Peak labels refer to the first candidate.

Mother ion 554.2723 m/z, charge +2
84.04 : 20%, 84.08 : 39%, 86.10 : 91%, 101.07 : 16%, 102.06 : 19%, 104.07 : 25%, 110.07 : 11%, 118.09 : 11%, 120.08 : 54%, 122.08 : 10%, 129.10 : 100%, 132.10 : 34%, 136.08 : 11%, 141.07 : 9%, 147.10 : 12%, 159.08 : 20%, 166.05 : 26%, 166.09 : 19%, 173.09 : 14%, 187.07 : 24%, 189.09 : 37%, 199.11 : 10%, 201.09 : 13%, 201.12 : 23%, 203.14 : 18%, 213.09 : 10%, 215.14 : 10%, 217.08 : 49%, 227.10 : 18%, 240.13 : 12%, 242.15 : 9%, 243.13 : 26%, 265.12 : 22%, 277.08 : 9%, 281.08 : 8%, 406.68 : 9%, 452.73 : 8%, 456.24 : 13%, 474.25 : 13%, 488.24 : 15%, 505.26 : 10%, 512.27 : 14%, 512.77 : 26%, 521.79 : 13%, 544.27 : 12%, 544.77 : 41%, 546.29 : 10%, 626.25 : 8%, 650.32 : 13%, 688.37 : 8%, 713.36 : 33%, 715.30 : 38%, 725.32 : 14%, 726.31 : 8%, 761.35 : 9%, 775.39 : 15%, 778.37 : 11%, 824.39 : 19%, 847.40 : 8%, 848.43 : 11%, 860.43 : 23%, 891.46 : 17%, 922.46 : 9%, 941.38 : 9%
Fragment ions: 84.04 immonium E-H2O | 84.08 immonium K-NH3 | 86.10 immonium L/I | 101.07 immonium Q | 102.06 immonium E | 166.05 y1+ | 189.09 a2+ | 217.08 b2+ | 277.08 y2-NH3+ | 650.32 y5+ | 761.35 y6-NH3+ | 778.37 y6+ | 891.46 y7+
Proposed peptide: SEIQKLDQM[Oxidation]
Estimated confidence: confident
Alternative assignments: n/a
Error: +2.0 ppm; Matched intensity: 28%; Organism: Homo sapiens; Observed mass: 1106.530 Da; Stretches of unproven order: S1-E2, K5-Q8

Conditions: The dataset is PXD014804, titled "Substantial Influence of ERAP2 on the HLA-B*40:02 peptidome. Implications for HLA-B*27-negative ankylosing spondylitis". The sample was sourced from Homo sapiens. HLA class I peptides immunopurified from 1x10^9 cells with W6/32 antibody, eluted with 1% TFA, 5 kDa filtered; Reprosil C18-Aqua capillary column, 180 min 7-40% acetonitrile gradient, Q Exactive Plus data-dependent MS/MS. The sample: strain: HMy2.C1R transfected with HLA-B*40:02; material: B lymphoblastoid cells; extract: HLA class I-bound peptides (W6/32 immunoaffinity, acid elution). Digestion protocol: none (no protease). These are HCD spectra.